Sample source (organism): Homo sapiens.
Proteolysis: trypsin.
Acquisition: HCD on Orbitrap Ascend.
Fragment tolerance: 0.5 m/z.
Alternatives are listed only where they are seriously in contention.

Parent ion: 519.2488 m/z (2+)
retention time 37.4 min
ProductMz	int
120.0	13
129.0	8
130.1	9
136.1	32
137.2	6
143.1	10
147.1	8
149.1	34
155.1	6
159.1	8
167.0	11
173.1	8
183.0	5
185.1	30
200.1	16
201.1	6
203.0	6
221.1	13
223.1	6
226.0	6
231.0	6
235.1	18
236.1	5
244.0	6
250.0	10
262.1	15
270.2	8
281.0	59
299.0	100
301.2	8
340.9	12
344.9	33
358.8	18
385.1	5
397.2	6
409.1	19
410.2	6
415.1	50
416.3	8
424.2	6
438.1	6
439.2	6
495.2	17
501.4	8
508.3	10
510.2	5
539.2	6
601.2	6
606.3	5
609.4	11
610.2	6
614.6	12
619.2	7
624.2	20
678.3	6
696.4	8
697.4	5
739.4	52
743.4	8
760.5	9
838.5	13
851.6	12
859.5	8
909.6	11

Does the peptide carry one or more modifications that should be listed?
Yes, this peptide has a heavy SILAC label on R9.

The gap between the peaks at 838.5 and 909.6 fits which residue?
Subtraction gives 71.1, which matches the residue mass of alanine (A) (71.0).

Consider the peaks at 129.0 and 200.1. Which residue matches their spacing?
The spacing of 71.1 matches alanine (A), whose residue mass is 71.0.

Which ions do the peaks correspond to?
- b4, 299.0
- b4-H2O, 281.0
- y5, 739.4
- Y immonium, 136.1
- y1, 185.1
- y4, 624.2
- y3, 495.2
- b3, 200.1
- y6, 838.5
- F immonium, 120.0
- y1-H2O, 167.0
- y7, 909.6
- b2, 129.0
- a7, 678.3
- y4-H2O, 606.3
- p-H2O++, 510.2

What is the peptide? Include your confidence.
GAAVDEYFR(+10) (confidence 99%)

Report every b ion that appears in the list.
b2, b3 and b4.